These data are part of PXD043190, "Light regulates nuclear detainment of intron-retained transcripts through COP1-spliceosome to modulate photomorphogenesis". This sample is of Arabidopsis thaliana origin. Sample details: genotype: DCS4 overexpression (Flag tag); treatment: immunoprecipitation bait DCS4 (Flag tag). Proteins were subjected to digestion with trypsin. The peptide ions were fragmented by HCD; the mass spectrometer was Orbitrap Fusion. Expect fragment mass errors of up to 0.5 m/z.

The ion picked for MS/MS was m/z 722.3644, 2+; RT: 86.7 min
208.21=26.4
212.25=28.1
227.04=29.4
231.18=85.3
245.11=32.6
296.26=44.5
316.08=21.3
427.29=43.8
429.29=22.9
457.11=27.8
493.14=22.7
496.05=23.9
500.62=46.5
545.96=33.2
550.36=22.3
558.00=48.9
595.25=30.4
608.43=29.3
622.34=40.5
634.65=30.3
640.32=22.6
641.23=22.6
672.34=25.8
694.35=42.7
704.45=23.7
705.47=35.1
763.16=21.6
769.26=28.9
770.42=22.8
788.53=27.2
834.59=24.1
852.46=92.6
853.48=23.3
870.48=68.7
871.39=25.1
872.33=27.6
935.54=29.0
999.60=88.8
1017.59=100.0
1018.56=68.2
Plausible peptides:
#1 M[Oxidation]PTFFETFPVVL (very strong, 99%)
Modified residues: oxidation on M1
Formula: C71H102N12O18S
Theoretical neutral mass: 1442.7156 Da
Matched intensity: 38%
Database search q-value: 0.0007
Source protein: Photosystem II CP47 reaction center protein (psbB, P56777)
Location: 359-370
Stretches of unproven order: M1-P2, T3-F4, P9-V10, V11-L12
Peaks accounted for: y2 = 231.18, y4 = 427.29, b2 = 245.11, b4 = 493.14, b5 = 640.32, b6 = 769.26, b7 = 870.48, b8 = 1017.59, b2-H2O = 227.04, b5-H2O = 622.34, b7 iso1 = 871.39, b8 iso1 = 1018.56